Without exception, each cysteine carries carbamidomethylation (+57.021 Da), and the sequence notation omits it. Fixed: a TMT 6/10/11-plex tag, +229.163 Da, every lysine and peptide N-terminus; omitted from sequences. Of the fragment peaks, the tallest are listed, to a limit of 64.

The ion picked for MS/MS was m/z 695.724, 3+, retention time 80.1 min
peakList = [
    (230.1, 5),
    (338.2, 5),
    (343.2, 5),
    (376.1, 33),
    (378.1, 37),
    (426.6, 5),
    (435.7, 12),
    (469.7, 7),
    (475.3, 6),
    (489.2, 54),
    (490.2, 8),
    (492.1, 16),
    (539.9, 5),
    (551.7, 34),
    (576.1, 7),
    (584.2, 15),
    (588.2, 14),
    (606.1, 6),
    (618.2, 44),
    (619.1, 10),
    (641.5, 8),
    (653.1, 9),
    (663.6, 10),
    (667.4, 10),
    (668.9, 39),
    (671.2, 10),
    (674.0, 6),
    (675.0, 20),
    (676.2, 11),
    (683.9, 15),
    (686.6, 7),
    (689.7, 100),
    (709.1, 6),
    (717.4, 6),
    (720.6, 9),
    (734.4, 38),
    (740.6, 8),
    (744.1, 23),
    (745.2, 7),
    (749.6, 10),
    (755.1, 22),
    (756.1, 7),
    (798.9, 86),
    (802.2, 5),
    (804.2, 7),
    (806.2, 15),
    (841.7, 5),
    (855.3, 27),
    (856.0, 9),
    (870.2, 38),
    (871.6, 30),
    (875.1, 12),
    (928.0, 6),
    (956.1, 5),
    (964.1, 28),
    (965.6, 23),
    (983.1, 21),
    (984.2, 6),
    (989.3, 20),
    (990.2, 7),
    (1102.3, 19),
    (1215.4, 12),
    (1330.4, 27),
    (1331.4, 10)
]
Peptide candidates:
1. IGALCMNIIDHELK - 99%
Mods: only the fixed ones
Formula: C86[13C]8H159N21[15N]2O25S2
Monoisotopic mass: 2084.1528 Da
Bond coverage: 11 of 13
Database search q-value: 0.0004
Species: Mus musculus
Neutral mass: 2084.150 Da
Residues whose order the peaks leave open: G2-L4
Identified fragments:
689.7: prec-H2O+++
798.9: b12++
489.2: y2
618.2: y3
870.2: y5
734.4: b11++
378.1: y4++
551.7: b8++
376.1: y1
871.6: y13++
1330.4: b10
855.3: b13++
744.1: b5
755.1: y4
983.1: y6
989.3: b7
1102.3: b8
492.1: y6++
584.2: b4
435.7: y5++
1215.4: b9
875.1: b6
619.1: y3 iso1
1331.4: b10 iso1
671.2: y9++
490.2: y2 iso1
990.2: b7 iso1
756.1: y4 iso1
745.2: b5 iso1
984.2: y6 iso1
606.1: y8++
343.2: b1

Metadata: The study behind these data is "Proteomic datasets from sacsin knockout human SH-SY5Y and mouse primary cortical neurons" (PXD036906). The sample was obtained from Mus musculus. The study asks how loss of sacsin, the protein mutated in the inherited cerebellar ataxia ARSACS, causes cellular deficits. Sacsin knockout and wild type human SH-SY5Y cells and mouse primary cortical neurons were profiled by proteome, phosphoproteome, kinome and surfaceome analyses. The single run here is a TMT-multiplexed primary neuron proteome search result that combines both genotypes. Digest: trypsin. Precursor fragmentation: CID. The fragment scans are low resolution (about ±0.5 m/z).